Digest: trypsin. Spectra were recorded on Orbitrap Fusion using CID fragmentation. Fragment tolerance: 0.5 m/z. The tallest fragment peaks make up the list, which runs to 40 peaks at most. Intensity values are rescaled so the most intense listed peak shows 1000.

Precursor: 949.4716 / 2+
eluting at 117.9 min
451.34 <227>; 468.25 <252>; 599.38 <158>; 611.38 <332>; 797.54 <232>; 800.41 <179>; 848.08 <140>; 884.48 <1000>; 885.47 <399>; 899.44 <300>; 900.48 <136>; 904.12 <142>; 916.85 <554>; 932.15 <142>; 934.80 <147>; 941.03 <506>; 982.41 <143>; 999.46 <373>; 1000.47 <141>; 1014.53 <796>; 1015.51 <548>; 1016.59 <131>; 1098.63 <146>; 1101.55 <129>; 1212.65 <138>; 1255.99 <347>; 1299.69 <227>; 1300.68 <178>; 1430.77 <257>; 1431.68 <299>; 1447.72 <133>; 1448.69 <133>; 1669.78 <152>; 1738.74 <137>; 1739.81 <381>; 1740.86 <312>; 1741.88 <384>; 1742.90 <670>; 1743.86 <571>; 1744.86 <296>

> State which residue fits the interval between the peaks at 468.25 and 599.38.
Measured gap 131.13 versus residue mass 131.04: a match to methionine (M).

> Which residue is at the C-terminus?
Lysine (K).

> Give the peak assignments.
- y1, 451.34
- b1, 468.25
- b2, 599.38
- y2, 611.38
- y3, 797.54
- b4, 800.41
- y4, 884.48
- y4 iso1, 885.47
- b5, 899.44
- b5 iso1, 900.48
- y5-NH3, 982.41
- y5, 999.46
- y5 iso1, 1000.47
- b6, 1014.53
- b6 iso1, 1015.51
- y6, 1098.63
- b7, 1101.55
- y7, 1212.65
- y8, 1299.69
- y8 iso1, 1300.68
- y9, 1430.77
- b9, 1447.72
- b9 iso1, 1448.69

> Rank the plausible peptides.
{"[+304.2071]-YMSNVDSWC[+57.0215]K[+304.2071]": 0.99}

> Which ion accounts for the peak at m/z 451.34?
The ion y1 gives the peak at m/z 451.34; it corresponds to the last residue (K), charge 1+.

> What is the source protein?
Triple functional domain protein (TRIO, O75962), residues 457 to 466.